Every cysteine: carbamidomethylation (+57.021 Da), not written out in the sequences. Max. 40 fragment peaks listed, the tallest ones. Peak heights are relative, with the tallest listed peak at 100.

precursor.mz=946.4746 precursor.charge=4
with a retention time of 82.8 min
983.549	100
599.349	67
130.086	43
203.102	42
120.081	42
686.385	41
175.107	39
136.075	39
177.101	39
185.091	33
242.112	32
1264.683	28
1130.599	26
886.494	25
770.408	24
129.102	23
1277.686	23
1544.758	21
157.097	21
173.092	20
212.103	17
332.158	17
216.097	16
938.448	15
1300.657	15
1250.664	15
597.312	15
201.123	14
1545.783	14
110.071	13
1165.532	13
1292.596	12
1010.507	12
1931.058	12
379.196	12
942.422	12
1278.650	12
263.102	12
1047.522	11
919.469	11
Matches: {"TTGFDSSSPAYAAPHFSKPAKEDIFFPSLSPNLQK": "60%"}
Measured neutral mass: 3781.869 Da
What each peak is:
983.549	100 y9
599.349	67 y5
130.086	43 y1-NH3
203.102	42 b2
120.081	42 imm F
686.385	41 y6
175.107	39 a2
136.075	39 imm Y
177.101	39 none
185.091	33 b2-H2O
242.112	32 b3-H2O
1264.683	28 none
1130.599	26 none
886.494	25 y8
770.408	24 none
129.102	23 y1-H2O
1277.686	23 y11
1544.758	21 none
157.097	21 none
173.092	20 none
212.103	17 PN internal
332.158	17 PAY internal
216.097	16 none
938.448	15 none
1300.657	15 none
1250.664	15 none
597.312	15 PHFSK internal
201.123	14 SL internal
1545.783	14 none
110.071	13 imm H
1165.532	13 none
1292.596	12 none
1010.507	12 none
1931.058	12 none
379.196	12 none
942.422	12 none
1278.650	12 none
263.102	12 FD internal
1047.522	11 none
919.469	11 none

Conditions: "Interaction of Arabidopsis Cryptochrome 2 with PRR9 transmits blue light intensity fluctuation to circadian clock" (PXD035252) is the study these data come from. The sample originates from Arabidopsis thaliana. Recorded for this sample: genotype: PRR9:PRR9-GFP transgenic; material: seedlings; treatment: blue light 40 µmol m-2 s-1; time: 5 h blue light from ZT0 (ZT5); medium: MS medium with 3% sucrose; extract: GFP-Trap immunoprecipitation of PRR9-GFP, on-bead trypsin digest. Peptides were produced with trypsin as the protease. Fragmentation: HCD; instrument: Orbitrap Fusion Lumos.